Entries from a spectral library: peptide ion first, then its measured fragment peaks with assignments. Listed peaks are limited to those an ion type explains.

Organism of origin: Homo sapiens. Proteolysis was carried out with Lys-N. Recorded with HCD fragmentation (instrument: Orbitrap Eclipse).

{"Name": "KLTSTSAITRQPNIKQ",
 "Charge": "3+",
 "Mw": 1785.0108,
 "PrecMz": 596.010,
 "masses": [130.050,147.076,242.187,275.171,343.233,590.004,594.342,690.889,699.888,772.928,820.477,820.976,829.467,984.561,1398.772],
 "heights": [0.41,0.59,0.20,0.53,0.13,0.17,0.17,0.16,1.00,0.54,0.16,0.22,0.34,0.22,0.25],
 "label": ["y1-NH3","y1","b2","y2","b3","prec-H2O+++","b11++","b13-H2O++","b13++","y14++","b15++","b15++ iso1","y15++","y8","b13"]}
Confidence: almost certain